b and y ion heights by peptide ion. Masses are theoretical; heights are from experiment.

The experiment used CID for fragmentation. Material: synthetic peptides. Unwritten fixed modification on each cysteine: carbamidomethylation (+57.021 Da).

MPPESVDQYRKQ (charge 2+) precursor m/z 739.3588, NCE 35
229.101, 1 <b2>
275.171, 2 <y2>
326.153, 1 <b3>
431.272, 3 <y3>
455.196, 3 <b4>
512.265, 3 <y8++>
542.228, 2 <b5>
576.786, 3 <y9++>
594.336, 6 <y4>
602.277, 2 <b10++>
625.312, 60 <y10++>
641.296, 5 <b6>
666.324, 20 <b11++>
673.839, 100 <y11++>
722.394, 27 <y5>
756.323, 10 <b7>
837.421, 12 <y6>
884.382, 2 <b8>
936.490, 5 <y7>
1023.522, 11 <y8>
1047.445, 2 <b9>
1152.564, 4 <y9>
1203.546, 5 <b10>
1249.617, 32 <y10>
1331.641, 5 <b11>
1346.670, 1 <y11>

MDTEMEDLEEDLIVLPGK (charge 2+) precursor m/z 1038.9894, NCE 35
301.187, 32 <y3>
414.271, 80 <y4>
477.165, 3 <b4>
513.340, 29 <y5>
608.205, 2 <b5>
626.424, 15 <y6>
737.248, 7 <b6>
739.508, 7 <y7>
852.275, 9 <b7>
854.535, 13 <y8>
915.956, 3 <y16++>
965.359, 18 <b8>
983.577, 26 <y9>
1094.402, 17 <b9>
1112.620, 37 <y10>
1223.444, 7 <b10>
1225.704, 13 <y11>
1338.471, 6 <b11>
1340.731, 25 <y12>
1451.555, 22 <b12>
1469.773, 17 <y13>
1564.639, 45 <b13>
1600.814, 9 <y14>
1663.708, 95 <b14>
1729.856, 2 <y15>
1776.792, 100 <b15>
1873.845, 1 <b16>

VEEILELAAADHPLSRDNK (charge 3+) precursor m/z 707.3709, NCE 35
229.118, 8 <b2>
261.156, 2 <y2>
310.162, 1 <y5++>
358.161, 10 <b3>
415.230, 1 <y7++>
471.245, 9 <b4>
483.759, 9 <y8++>
541.273, 4 <y9++>
576.791, 10 <y10++>
584.329, 8 <b5>
612.310, 15 <y11++>
619.316, 3 <y5>
646.330, 4 <b12++>
647.829, 20 <y12++>
694.856, 30 <b13++>
713.372, 2 <b6>
732.400, 2 <y6>
751.398, 2 <b14++>
768.892, 62 <y14++>
794.914, 3 <b15++>
825.434, 93 <y15++>
826.456, 9 <b7>
829.453, 7 <y7>
872.965, 3 <b16++>
881.976, 53 <y16++>
897.493, 6 <b8>
930.479, 11 <b17++>
946.497, 100 <y17++>
966.512, 6 <y8>
968.530, 5 <b9>
987.500, 2 <b18++>
1011.019, 26 <y18++>
1039.567, 2 <b10>

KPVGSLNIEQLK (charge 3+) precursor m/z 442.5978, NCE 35
147.113, 9 <y1>
226.155, 4 <b2>
259.153, 3 <y4++>
260.197, 7 <y2>
291.684, 7 <b6++>
315.695, 30 <y5++>
325.223, 10 <b3>
348.706, 48 <b7++>
372.716, 53 <y6++>
382.245, 10 <b4>
388.255, 36 <y3>
405.248, 66 <b8++>
429.258, 2 <y7++>
469.277, 20 <b5>
501.285, 6 <y9++>
517.298, 100 <y4>
533.798, 4 <b10++>
550.819, 10 <y10++>
582.361, 48 <b6>
590.340, 16 <b11++>
599.346, 3 <y11++>
630.382, 46 <y5>
696.404, 37 <b7>
744.425, 18 <y6>
809.488, 3 <b8>

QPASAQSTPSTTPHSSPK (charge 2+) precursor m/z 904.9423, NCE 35
652.341, 35 <y6>
753.389, 13 <y7>
756.868, 6 <y15++>
771.363, 10 <b8>
840.913, 6 <y17++>
854.437, 3 <y8>
1038.521, 100 <y10>
1139.569, 19 <y11>
1157.543, 3 <b12>
1226.601, 26 <y12>
1354.660, 10 <y13>

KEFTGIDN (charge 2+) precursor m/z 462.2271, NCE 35
133.061, 5 <y1>
248.088, 55 <y2>
258.145, 6 <b2>
338.687, 3 <b6++>
361.172, 5 <y3>
396.200, 13 <b7++>
405.213, 30 <b3>
418.193, 22 <y4>
506.261, 21 <b4>
519.241, 39 <y5>
563.282, 7 <b5>
666.309, 8 <y6>
676.366, 100 <b6>
791.393, 47 <b7>
795.352, 19 <y7>

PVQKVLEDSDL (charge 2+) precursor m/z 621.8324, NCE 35
197.128, 4 <b2>
247.129, 5 <y2>
325.187, 6 <b3>
334.161, 3 <y3>
397.742, 1 <b7++>
449.188, 6 <y4>
453.282, 6 <b4>
455.256, 4 <b8++>
498.772, 4 <b9++>
523.772, 2 <y9++>
552.350, 9 <b5>
556.285, 100 <b10++>
573.306, 1 <y10++>
578.230, 19 <y5>
665.434, 34 <b6>
691.314, 8 <y6>
790.383, 3 <y7>
794.477, 23 <b7>
909.504, 10 <b8>
918.478, 7 <y8>
996.536, 7 <b9>
1046.536, 18 <y9>
1111.563, 4 <b10>
1145.605, 2 <y10>